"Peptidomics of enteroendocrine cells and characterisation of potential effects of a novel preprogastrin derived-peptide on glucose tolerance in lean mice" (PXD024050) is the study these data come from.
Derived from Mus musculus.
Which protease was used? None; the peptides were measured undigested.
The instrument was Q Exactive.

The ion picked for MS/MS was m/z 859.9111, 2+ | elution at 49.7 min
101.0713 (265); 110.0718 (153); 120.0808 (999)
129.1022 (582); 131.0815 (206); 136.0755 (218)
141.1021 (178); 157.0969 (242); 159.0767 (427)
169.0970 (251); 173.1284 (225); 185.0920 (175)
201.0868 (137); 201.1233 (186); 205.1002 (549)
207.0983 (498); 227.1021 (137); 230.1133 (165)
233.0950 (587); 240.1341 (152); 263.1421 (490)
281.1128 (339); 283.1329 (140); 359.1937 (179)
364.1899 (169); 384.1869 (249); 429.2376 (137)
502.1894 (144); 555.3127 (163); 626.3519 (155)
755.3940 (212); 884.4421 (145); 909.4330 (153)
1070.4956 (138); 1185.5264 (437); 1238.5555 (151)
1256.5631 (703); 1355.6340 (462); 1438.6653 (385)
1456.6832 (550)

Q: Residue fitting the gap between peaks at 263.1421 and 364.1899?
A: Spacing 101.0478 -> threonine (T), residue mass 101.0477.

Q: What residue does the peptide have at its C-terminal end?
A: It is leucine or isoleucine (L/I).

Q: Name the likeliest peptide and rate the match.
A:
#1 KTEPVAEEGEDAVTML	0.99

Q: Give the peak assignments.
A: {"y2": 263.1421, "b3": 359.1937, "y3": 364.1899, "b5": 555.3127, "b6": 626.3519, "b7": 755.3940, "b8": 884.4421, "b10": 1070.4956, "b11": 1185.5264, "b12-H2O": 1238.5555, "b12": 1256.5631, "b13": 1355.6340, "b14-H2O": 1438.6653, "b14": 1456.6832}

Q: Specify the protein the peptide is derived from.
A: Tumor protein D52 (Tpd52, Q62393), residues 49 to 64.

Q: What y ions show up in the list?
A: y2 and y3.

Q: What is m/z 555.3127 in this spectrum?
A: Peak m/z 555.3127 -> b5: the first 5 residues (KTEPV), charge 1+.

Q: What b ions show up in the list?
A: b3, b5, b6, b7, b8, b10, b11, b12, b13 and b14.